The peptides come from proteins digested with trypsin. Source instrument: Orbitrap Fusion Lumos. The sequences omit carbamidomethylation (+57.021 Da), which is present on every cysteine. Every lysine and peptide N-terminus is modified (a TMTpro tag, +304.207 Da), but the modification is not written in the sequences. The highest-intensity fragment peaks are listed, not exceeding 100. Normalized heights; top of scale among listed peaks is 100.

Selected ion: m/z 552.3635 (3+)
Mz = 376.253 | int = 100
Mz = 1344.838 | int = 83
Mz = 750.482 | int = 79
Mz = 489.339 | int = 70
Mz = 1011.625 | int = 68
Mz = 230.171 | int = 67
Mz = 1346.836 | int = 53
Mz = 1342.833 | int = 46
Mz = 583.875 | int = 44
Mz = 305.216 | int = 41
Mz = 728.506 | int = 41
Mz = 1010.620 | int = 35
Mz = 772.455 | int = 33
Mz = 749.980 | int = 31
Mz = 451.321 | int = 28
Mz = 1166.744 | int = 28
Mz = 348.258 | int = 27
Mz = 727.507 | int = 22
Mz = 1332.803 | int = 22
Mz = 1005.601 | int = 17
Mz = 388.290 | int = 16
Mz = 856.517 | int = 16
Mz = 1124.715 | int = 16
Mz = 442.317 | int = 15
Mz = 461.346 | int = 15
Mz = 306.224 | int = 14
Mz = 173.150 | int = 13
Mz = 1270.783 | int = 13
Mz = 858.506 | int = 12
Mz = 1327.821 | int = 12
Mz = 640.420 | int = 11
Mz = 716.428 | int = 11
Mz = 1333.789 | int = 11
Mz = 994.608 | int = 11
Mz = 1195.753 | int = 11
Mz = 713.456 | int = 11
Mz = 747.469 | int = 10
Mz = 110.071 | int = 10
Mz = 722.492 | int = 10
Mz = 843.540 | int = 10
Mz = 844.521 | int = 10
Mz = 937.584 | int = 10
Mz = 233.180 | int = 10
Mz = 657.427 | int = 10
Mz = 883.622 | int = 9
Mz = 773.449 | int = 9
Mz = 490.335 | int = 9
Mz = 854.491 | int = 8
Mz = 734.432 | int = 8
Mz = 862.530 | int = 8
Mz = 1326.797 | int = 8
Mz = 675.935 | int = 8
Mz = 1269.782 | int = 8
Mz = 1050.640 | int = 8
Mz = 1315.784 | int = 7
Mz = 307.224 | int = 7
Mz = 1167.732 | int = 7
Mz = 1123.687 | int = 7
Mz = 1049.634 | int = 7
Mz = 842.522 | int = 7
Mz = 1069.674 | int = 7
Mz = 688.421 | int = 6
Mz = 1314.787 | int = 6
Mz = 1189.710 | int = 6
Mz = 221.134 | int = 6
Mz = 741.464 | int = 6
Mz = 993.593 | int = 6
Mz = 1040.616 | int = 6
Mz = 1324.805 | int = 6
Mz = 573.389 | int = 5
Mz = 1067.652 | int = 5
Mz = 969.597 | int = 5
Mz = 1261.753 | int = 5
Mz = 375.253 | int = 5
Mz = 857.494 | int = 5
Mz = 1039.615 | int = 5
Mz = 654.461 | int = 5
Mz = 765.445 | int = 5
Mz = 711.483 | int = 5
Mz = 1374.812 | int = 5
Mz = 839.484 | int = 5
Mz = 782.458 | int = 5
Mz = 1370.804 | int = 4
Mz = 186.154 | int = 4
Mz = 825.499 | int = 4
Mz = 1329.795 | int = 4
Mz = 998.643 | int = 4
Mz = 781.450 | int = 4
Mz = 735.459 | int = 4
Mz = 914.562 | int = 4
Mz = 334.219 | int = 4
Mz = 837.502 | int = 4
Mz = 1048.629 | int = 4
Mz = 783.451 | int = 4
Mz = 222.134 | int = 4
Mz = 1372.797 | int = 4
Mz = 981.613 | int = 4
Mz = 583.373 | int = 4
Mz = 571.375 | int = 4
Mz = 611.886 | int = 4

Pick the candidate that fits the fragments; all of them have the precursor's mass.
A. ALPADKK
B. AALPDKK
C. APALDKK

(A)
Series b and y, matched ions: 11 for A, 8 for B and 8 for C.

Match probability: 0.99
What each peak is:
- 451.32: y1
- 883.62: y2
- 442.32: y2 2+
- 998.64: y3
- 1166.74: y5
- 583.88: y5 2+
- 640.42: y6 2+
- 376.25: b1
- 489.34: b2
- 657.43: b4
- 772.46: b5
- 348.26: a1
- 461.35: a2
- 716.43: internal-PADK
- 305.22: tag ion